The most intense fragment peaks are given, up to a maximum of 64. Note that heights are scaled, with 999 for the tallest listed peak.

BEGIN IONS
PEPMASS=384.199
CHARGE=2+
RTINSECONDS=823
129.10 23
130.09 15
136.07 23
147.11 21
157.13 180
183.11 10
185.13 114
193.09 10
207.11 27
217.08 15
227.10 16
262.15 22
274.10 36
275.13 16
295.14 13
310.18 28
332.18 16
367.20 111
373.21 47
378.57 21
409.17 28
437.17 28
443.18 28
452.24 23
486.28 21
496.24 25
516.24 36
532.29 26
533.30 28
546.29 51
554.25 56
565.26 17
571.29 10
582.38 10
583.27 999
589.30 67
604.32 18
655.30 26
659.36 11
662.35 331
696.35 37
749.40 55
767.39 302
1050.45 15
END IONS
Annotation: y1-NH3 at 130.09, y1 at 147.11, a2 at 157.13, b2 at 185.13, int. SE at 217.08, int. SEG at 274.10, y2 at 310.18, y3 at 367.20, int. SEGY at 437.17, y4 at 496.24, y5-H2O at 565.26, y5 at 583.27, y6 at 696.35, p at 767.39
Likeliest peptide: AISEGYK (almost certain, 99%)
Modified residues: none; Chemical formula: C34H54N8O12; Monoisotopic mass: 766.3861 Da; Neutral mass: 766.383 Da; Residues the ladder does not order: none

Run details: The proteins had been digested by trypsin.